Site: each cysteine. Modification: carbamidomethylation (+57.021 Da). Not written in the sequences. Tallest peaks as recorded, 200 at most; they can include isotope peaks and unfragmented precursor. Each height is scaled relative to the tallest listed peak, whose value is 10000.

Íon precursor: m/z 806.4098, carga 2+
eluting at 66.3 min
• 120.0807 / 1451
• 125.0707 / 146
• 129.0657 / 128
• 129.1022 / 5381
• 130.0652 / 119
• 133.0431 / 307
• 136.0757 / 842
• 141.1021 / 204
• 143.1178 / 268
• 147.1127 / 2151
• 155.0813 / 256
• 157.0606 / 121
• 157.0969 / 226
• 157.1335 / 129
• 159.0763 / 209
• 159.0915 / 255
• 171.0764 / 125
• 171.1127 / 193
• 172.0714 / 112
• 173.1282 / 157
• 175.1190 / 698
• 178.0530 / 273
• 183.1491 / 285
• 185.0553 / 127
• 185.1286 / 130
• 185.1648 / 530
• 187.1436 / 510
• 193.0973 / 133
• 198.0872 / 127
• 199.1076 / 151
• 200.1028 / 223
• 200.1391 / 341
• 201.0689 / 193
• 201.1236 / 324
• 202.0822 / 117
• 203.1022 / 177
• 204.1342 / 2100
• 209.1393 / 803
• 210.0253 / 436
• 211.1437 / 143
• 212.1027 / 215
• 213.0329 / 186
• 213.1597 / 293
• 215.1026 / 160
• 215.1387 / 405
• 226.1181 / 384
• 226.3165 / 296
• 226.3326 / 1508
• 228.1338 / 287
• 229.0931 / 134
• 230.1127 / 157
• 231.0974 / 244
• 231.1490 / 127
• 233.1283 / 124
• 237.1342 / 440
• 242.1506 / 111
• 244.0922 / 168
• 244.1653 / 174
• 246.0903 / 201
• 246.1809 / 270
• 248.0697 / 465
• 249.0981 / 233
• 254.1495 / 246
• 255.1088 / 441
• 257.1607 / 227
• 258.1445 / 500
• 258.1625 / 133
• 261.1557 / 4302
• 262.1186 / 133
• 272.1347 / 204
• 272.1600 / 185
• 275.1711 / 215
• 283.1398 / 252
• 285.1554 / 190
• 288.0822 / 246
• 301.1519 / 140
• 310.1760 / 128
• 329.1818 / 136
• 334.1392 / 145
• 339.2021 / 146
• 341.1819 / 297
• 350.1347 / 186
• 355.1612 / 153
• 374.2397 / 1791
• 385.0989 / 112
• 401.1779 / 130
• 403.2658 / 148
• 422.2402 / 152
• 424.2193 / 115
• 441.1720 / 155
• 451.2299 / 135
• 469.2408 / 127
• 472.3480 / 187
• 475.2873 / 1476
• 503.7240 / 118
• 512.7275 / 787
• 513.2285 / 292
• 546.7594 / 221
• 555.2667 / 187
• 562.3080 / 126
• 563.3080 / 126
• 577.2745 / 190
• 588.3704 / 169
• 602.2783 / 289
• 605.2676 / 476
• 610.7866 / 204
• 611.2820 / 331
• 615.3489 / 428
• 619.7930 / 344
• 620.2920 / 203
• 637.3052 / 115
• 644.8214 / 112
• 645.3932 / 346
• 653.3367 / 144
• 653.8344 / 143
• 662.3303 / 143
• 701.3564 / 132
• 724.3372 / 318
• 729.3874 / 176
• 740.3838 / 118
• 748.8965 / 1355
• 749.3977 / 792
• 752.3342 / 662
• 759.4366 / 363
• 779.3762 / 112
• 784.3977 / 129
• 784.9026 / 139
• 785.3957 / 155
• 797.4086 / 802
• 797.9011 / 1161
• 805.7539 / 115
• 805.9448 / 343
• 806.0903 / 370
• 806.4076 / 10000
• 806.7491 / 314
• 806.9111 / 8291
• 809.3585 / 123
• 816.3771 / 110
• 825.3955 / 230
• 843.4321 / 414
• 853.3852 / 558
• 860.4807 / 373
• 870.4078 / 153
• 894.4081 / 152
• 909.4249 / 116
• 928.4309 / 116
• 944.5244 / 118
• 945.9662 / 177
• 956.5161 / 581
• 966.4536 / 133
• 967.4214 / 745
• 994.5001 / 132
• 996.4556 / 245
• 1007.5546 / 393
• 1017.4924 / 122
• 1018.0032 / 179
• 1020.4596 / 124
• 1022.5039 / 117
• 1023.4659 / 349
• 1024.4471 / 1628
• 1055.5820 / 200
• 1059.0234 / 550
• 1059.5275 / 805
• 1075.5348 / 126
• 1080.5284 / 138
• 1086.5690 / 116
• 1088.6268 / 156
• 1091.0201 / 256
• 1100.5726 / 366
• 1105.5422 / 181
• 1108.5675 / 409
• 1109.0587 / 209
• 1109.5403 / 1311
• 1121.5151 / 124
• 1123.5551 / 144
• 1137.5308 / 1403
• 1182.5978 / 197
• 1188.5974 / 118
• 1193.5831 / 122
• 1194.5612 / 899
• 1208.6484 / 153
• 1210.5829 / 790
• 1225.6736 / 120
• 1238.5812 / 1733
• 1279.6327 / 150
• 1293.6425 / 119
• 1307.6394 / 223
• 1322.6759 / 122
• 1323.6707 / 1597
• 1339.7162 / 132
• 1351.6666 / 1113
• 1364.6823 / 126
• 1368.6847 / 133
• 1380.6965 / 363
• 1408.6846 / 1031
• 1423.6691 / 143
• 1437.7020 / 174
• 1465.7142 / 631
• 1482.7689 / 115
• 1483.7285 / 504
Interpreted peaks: y1 (147.1127) | y2 (204.1342) | y3 (261.1557) | y4 (374.2397) | y5 (475.2873) | y6 (588.3704) | y7 (645.3932) | y8 (759.4366) | y9 (860.4807) | y10 (1007.5546) | y14++ (748.8965) | b2 (272.1347) | b3 (401.1779) | b5 (605.2676) | b6 (752.3342) | b7 (853.3852) | b8 (967.4214) | b9 (1024.4471) | b9++ (512.7275) | b10 (1137.5308) | b11 (1238.5812) | b11++ (619.7930) | b12 (1351.6666) | b13 (1408.6846) | b14 (1465.7142) | y1-H2O (129.1022) | y13-H2O (1322.6759) | y13-NH3++ (662.3303) | y14-NH3++ (740.3838) | b2-NH3 (255.1088) | b4-NH3 (441.1720) | b9-H2O++ (503.7240) | b11-H2O++ (610.7866) | b11-NH3++ (611.2820) | a5 (577.2745) | a6 (724.3372) | a9 (996.4556) | a10 (1109.5403) | a11 (1210.5829) | a12 (1323.6707) | a13 (1380.6965) | a14 (1437.7020) | prec-H2O++ (797.4086) | prec-NH3++ (797.9011) | prec++ (806.4076) | int. GL-CO (143.1178) | int. GL (171.1127) | int. NG (172.0714) | int. LT-CO (187.1436) | int. LT (215.1387) | int. LGG (228.1338) | int. GLT-H2O (254.1495) | int. GLT (272.1600) | int. NGL (285.1554) | int. TLGG (329.1818) | int. EGF (334.1392) | immonium F (120.0807) | b9++ iso1 (513.2285) | b11++ iso1 (620.2920) | y14++ iso1 (749.3977) | prec++ iso1 (806.9111)
Possible identities:
#1 DREGFFTNGLTLGGK 0.99
Chemical formula: C71H110N20O23
Error: -0.1 ppm
Protein match: Profilin-2 (Pfn2, Q9EPC6)
Position in protein: 55-69

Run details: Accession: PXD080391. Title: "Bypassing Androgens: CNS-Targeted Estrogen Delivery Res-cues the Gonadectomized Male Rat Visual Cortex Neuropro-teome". Organism: Rattus norvegicus. Conditions of this sample: strain: Brown Norway; material: visual cortex. Protein digestion was performed with trypsin. Measured on Orbitrap Exploris 480.